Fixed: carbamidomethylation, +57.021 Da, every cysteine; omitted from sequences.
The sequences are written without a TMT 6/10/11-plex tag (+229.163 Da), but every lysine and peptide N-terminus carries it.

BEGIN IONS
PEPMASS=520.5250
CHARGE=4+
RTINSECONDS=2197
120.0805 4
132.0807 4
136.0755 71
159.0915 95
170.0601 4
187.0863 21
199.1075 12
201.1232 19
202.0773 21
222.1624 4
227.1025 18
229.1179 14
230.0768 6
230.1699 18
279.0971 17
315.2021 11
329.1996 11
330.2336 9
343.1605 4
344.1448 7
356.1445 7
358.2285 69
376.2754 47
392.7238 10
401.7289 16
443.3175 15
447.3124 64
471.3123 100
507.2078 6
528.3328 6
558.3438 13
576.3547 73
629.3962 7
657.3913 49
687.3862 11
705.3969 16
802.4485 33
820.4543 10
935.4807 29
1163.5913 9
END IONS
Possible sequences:
  QIWYDLDNPEEAK (0.99)
Formula: C89[13C]8H145N19[15N]2O29
Calculated monoisotopic mass: 2078.0726 Da
Explained intensity: 91%
Cleavages seen: 11 of 12
Residues the ladder does not order: L6-D7
Ion assignments: [(136.0755, "Imm-Y"), (159.0915, "Imm-W"), (199.1075, "int PE-CO"), (201.1232, "int DL-CO"), (227.1025, "int PE"), (229.1179, "int DL"), (230.0768, "int DN"), (230.1699, "whole tag"), (279.0971, "int YD"), (330.2336, "a1"), (343.1605, "int LDN"), (344.1448, "int DLD"), (356.1445, "int PEE"), (358.2285, "b1"), (376.2754, "y1"), (392.7238, "y5-H2O++"), (401.7289, "y5++"), (443.3175, "a2"), (447.3124, "y2"), (471.3123, "b2"), (507.2078, "int YDLD"), (558.3438, "y3-H2O"), (576.3547, "y3"), (629.3962, "a3"), (657.3913, "b3"), (687.3862, "y4-H2O"), (705.3969, "y4"), (802.4485, "y5"), (820.4543, "b4"), (935.4807, "b5"), (1163.5913, "b7")]

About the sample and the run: Taxon: Chryseobacterium sp. P567. Sample conditions: strain: WX1; material: cells; time: 24 h; medium: doxycycline degradation medium. Digestion protease: trypsin. MS instrument: Orbitrap Exploris 480 | fragmentation: HCD.